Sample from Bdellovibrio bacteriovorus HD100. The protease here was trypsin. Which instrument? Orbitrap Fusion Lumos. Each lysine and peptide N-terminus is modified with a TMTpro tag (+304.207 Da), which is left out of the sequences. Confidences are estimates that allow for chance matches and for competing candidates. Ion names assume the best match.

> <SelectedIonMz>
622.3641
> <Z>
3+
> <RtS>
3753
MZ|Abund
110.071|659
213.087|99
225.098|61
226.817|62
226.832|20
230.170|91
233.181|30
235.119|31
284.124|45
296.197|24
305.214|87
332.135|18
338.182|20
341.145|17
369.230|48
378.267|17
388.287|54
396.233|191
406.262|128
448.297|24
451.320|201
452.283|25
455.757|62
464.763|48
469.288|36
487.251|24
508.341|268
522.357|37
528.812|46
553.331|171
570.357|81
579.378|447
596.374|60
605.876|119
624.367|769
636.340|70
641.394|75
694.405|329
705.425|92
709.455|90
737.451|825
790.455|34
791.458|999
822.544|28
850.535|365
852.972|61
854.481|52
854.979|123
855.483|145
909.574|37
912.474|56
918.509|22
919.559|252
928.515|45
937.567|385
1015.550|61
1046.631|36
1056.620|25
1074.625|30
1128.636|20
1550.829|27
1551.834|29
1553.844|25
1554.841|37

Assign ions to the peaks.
{"y1": 451.32, "y2": 508.34, "y3": 579.38, "y4": 694.41, "y5": 791.46, "y5 2+": 396.23, "y6": 928.52, "y6 2+": 464.76, "y7": 1015.55, "y8": 1128.64, "b1": 406.26, "b2": 553.33, "b3": 624.37, "b4": 737.45, "b5": 850.54, "b6": 937.57, "b7": 1074.63, "y6-H2O 2+": 455.76, "b6-H2O": 919.56, "b7-H2O": 1056.62, "b7-H2O 2+": 528.81, "a1": 378.27, "a3": 596.37, "a4": 709.46, "a5": 822.54, "a6": 909.57, "a7": 1046.63, "int(PD)": 213.09, "int(SH)": 225.10, "int(HP)": 235.12, "int(PDA)": 284.12, "int(ISH)": 338.18, "int(PDAG)": 341.15, "imm. H": 110.07, "tag ion": 305.21}

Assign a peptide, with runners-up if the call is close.
TFAIISHPDAGK
Estimated confidence: 0.99

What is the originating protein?
Peptide chain release factor 3 (prfC, Q6ML87), residues 16 to 27.

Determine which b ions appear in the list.
b1, b2, b3, b4, b5, b6 and b7.

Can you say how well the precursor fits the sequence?
By calculation the m/z is 622.3641, which means an error of 0.0 ppm.